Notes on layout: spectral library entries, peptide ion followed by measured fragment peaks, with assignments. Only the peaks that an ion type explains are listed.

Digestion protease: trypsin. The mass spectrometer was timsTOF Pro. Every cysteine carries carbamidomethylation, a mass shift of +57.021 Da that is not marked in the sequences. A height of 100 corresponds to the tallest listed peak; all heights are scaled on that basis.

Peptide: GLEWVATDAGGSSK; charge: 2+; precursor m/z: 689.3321
[793.363] 100 y9
[722.326] 43 y8
[892.434] 40 y10
[621.276] 21 y7
[486.233] 12 b4
[1078.504] 12 y11
[656.334] 9 b6
[506.259] 8 y6
[874.421] 7 y10-H2O
[458.239] 6 a4
[775.358] 6 y9-H2O
[397.180] 4 y9(2+)
[300.153] 4 b3
[1207.561] 3 y12
[680.324] 3 parent-H2O(2+)
[539.754] 3 y11(2+)
Probability correct: 0.99

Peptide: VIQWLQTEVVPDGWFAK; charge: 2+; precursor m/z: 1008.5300
[820.393] 100 y7
[2016.047] 56 parent
[919.461] 40 y8
[640.377] 32 b5
[1196.658] 26 b10
[1803.894] 24 y15
[1018.537] 21 y9
[527.293] 18 b4
[1248.623] 18 y11
[1376.680] 16 y12
[341.216] 12 b3
[428.227] 12 int IQW
[1675.842] 10 y14
[869.485] 9 b7
[556.285] 9 int QWLQ
[1097.599] 9 b9
[1147.574] 8 y10
[612.381] 6 a5
[998.524] 6 b8
[365.216] 6 y3
[851.467] 6 b7-H2O
[315.141] 6 int QW
[980.519] 6 b8-H2O
[1489.763] 5 y13
[1080.581] 4 b9-NH3
[1079.585] 4 b9-H2O
[688.839] 3 y12(2+)
[829.904] 3 y14-NH3(2+)
[959.002] 2 y16(2+)
[499.301] 2 a4
Probability correct: 0.99

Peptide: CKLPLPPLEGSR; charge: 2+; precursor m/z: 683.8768
[965.537] 100 y9
[755.402] 56 y7
[402.214] 31 b3
[1078.617] 26 y10
[612.347] 12 b5
[289.129] 12 b2
[868.483] 8 y8
[272.103] 5 b2-NH3
[384.204] 5 b3-H2O
[595.318] 3 b5-NH3
[499.264] 3 b4
[658.344] 2 y6
[738.374] 2 y7-NH3
[594.345] 2 b5-H2O
[1048.599] 1 b9
[324.226] 1 int LPL
[403.729] 1 b7(2+)
[948.514] 1 y9-NH3
[374.224] 1 a3
Probability correct: 0.99

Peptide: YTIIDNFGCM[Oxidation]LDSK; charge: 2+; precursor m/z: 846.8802
[1202.474] 100 y10
[826.338] 88 y7
[1315.562] 73 y11
[360.189] 66 b3-H2O
[973.406] 57 y8
[1087.448] 45 y9
[378.201] 34 b3
[1428.640] 27 y12
[1251.567] 19 y11-CH4SO
[349.166] 18 y3
[265.115] 16 b2
[769.326] 16 y6
[609.289] 15 y5
[762.343] 15 y7-CH4SO
[606.311] 14 b5
[703.327] 13 b6-NH3
[536.179] 11 int CM[Oxidation]LD
[1298.546] 11 y11-NH3
[247.106] 10 b2-H2O
[837.870] 9 parent-H2O(2+)
[1023.455] 7 y9-CH4SO
[462.250] 7 y4
[545.287] 6 y5-CH4SO
[867.424] 6 b7
[490.229] 5 int IDNF
[588.302] 5 b5-H2O
[706.318] 5 y12-NH3(2+)
[720.350] 5 b6
[909.411] 4 y8-CH4SO
Probability correct: 0.99

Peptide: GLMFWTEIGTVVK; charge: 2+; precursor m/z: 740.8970
[846.490] 100 y8
[1032.570] 97 y9
[1179.630] 40 y10
[302.151] 37 b3
[745.442] 34 y7
[503.316] 28 y5
[635.295] 21 b5
[616.397] 20 y6
[1310.675] 12 y11
[646.839] 11 y11-H2O(2+)
[1235.623] 11 b11
[847.381] 10 b7-H2O
[1480.786] 7 parent
[446.293] 5 y4
[243.133] 4 int EI
[581.314] 4 y10-H2O(2+)
Probability correct: 0.99